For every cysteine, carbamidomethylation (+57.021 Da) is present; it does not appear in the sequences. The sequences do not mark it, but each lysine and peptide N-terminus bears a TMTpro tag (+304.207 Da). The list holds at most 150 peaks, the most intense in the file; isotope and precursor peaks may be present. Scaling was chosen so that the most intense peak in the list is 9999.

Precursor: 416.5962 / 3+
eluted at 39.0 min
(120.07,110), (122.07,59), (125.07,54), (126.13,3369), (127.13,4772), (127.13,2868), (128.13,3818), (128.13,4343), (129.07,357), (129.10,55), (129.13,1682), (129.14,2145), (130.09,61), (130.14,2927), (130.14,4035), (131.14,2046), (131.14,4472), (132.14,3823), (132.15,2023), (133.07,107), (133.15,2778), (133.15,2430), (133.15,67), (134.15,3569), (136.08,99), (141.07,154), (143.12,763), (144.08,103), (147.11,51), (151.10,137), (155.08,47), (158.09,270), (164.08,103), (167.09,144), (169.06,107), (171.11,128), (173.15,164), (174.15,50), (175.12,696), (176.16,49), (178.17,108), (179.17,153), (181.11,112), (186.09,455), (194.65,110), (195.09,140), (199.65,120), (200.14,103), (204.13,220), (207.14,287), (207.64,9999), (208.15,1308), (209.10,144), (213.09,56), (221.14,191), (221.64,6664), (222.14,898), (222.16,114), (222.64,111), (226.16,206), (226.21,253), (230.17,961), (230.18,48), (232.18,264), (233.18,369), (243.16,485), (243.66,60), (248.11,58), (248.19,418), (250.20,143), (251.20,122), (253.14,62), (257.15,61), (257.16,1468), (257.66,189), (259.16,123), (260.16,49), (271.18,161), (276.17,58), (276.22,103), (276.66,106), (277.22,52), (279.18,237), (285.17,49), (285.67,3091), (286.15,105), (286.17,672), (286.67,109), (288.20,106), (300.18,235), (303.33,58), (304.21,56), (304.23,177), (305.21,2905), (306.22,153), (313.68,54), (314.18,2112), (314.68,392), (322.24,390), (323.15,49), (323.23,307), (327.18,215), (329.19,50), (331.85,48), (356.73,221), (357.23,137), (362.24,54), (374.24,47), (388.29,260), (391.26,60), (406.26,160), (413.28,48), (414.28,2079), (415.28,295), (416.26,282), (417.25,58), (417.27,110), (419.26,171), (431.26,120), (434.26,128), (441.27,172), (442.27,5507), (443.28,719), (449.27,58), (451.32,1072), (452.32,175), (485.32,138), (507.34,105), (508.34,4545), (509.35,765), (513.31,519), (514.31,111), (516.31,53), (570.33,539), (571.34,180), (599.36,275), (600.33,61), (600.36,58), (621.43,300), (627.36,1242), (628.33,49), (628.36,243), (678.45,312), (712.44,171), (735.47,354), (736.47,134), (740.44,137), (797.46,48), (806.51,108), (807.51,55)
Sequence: HAGGLGK
Reliability: firm, 99%
Competing matches: n/a
Modifications: only the fixed ones | Formula: C43[13C]14H96N12[15N]4O14 | Calculated monoisotopic mass: 1246.7643 Da | Explained intensity: 79% | Bond coverage: 6 of 6 | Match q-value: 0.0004 | Source protein: Epithelial discoidin domain-containing receptor 1 (Ddr1, Q63474) | Location: 107-113 | Observed mass: 1246.767 Da | Order taken from the database: none
Peak identities: 126.13 reporter ion, 127.13 reporter ion, 127.13 reporter ion, 128.13 reporter ion, 128.13 reporter ion, 129.07 int(AG), 129.13 reporter ion, 129.14 reporter ion, 130.14 reporter ion, 130.14 reporter ion, 131.14 reporter ion, 131.14 reporter ion, 132.14 reporter ion, 132.15 reporter ion, 133.15 reporter ion, 133.15 reporter ion, 133.15 reporter ion, 134.15 reporter ion, 143.12 int(GL-CO), 171.11 int(GL), 186.09 int(AGG), 221.64 b1^2, 222.14 b1^2 isotope, 222.64 b1^2 2nd isotope, 226.16 y1^2, 257.16 b2^2, 257.66 b2^2 isotope, 276.66 b3-H2O^2, 285.67 b3^2, 286.17 b3^2 isotope, 286.67 b3^2 2nd isotope, 305.21 whole tag, 306.22 whole tag isotope, 314.18 b4^2, 314.68 b4^2 isotope, 414.28 a1, 415.28 a1 isotope, 442.27 b1, 443.28 b1 isotope, 451.32 y1, 452.32 y1 isotope, 485.32 a2, 508.34 y2, 509.35 y2 isotope, 513.31 b2, 514.31 b2 isotope, 570.33 b3, 571.34 b3 isotope, 599.36 a4, 600.36 a4 isotope, 621.43 y3, 627.36 b4, 628.36 b4 isotope, 678.45 y4, 712.44 a5, 735.47 y5, 736.47 y5 isotope, 740.44 b5, 797.46 b6, 806.51 y6, 807.51 y6 isotope

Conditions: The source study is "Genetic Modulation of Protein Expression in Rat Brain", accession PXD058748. organism=Rattus norvegicus. Recorded for this sample: material: whole brain. Peptides were produced with trypsin as the protease. Measured on Orbitrap Fusion (HCD).